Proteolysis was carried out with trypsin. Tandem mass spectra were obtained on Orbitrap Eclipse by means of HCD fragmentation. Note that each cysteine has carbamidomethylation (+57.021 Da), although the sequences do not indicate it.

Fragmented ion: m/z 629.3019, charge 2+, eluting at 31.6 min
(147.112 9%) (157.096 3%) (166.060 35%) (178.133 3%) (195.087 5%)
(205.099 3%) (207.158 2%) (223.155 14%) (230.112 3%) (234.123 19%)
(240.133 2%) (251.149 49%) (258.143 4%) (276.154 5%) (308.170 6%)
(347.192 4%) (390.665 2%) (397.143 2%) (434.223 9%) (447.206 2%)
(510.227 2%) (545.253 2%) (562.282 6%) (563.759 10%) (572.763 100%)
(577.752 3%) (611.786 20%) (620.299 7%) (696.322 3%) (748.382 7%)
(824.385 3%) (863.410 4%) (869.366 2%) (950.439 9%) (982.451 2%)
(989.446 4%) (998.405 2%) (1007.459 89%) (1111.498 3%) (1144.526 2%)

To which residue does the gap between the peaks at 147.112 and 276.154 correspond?
The gap is 129.042, which matches glutamate (E), residue mass 129.043.

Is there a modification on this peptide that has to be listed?
Nope.

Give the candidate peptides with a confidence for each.
1. IHGSDSVQSAEK (99%)

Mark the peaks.
y11++ 572.763
y10 1007.459
b2 251.149
a2 223.155
y11-H2O++ 563.759
y9 950.439
y4 434.223
y1 147.112
y7 748.382
precursor-H2O++ 620.299
b3 308.170
y5 562.282
y2 276.154
int HG 195.087
y8 863.410
y2-H2O 258.143
y3 347.192
y10-H2O 989.446
b11 1111.498
b7 696.322
b8 824.385
b9-H2O++ 447.206
b10 982.451
b5 510.227
y11 1144.526
y5-NH3 545.253
int HGSD 397.143

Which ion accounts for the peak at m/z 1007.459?
For m/z 1007.459, the assignment is y10: the last 10 residues (GSDSVQSAEK), charge 1+.

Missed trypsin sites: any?
Missed cleavages: none.

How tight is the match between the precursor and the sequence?
The calculated m/z is 629.3071, so the error is -8.3 ppm.